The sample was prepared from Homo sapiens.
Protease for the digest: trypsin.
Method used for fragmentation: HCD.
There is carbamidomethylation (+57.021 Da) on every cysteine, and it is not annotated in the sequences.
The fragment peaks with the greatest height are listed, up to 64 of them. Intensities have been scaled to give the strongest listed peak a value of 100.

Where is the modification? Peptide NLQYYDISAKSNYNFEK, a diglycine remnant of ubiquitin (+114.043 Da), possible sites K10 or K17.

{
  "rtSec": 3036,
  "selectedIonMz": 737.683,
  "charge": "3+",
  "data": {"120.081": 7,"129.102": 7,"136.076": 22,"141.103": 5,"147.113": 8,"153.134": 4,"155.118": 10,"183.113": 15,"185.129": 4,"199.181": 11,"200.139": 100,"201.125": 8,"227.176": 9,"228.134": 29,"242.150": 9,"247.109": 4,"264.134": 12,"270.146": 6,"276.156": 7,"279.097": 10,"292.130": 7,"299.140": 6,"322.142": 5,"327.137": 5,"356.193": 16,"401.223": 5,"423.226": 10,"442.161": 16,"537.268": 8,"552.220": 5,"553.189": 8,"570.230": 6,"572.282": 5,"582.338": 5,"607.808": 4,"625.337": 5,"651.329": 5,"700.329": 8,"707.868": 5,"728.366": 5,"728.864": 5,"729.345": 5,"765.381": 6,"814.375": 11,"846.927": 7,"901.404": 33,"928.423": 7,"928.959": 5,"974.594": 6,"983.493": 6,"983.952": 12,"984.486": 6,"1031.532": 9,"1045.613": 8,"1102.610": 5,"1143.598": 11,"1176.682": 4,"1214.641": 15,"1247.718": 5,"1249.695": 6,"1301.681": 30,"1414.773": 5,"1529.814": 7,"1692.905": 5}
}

A modification at K10 accounts for y3+ at 423.226, y5+ at 700.329 and y7+ at 901.404, whereas one at K17 does not. The modified residue is K10: NLQYYDISAK[GG]SNYNFEK.

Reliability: 99%
Fragment ions:
200.139 → a2+
901.404 → y7+
228.134 → b2+
136.076 → immonium Y
356.193 → b3+
442.161 → int(YYD)
183.113 → int(IS-H2O)
983.952 → y15-NH3++
264.134 → int(QY-CO)
814.375 → y6+
423.226 → y3+
279.097 → int(YD)
242.150 → int(LQ)
201.125 → int(IS)
700.329 → y5+
147.113 → y1+
537.268 → y4+
129.102 → y1-H2O+
928.423 → y14++
276.156 → y2+
120.081 → immonium F
292.130 → int(QY)
299.140 → int(YY-CO)
570.230 → int(QYYD)
765.381 → y12++
572.282 → y8++
651.329 → y10++
707.868 → y11++
327.137 → int(YY)
607.808 → y9++